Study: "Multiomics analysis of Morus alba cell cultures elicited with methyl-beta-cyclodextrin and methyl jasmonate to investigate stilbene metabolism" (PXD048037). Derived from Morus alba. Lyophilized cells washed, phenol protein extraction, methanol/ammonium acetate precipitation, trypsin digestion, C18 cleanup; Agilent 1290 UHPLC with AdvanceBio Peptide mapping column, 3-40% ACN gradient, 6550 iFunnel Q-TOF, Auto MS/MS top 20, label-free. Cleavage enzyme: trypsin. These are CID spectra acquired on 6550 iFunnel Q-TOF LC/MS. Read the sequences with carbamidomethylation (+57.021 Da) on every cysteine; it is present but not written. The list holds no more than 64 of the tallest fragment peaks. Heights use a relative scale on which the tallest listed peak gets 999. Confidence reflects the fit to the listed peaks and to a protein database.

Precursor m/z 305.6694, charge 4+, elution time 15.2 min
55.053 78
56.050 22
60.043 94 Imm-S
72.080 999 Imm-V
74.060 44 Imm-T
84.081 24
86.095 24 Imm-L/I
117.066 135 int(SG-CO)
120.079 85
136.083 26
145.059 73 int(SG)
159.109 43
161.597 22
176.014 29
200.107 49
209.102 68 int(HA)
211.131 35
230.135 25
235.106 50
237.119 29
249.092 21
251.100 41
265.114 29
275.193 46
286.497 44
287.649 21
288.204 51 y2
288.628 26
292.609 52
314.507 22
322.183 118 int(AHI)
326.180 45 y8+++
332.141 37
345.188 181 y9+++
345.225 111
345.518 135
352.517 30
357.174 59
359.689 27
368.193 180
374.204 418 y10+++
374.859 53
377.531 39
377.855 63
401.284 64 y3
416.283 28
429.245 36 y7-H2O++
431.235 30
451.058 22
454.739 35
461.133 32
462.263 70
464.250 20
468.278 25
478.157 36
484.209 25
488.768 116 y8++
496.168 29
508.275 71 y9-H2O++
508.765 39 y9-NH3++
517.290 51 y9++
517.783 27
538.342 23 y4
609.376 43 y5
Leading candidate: VSGTEHAHILR (0.95)
Modified residues: none
Elemental formula: C52H86N18O16
Error: +1.3 ppm
Matched intensity: 58%
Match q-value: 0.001
Protein: Sucrose synthase (L484_011123, W9QMM2)
Residues: 259-269
Measured neutral mass: 1218.648 Da
Residues whose order the peaks leave open: T4-H6, L10-R11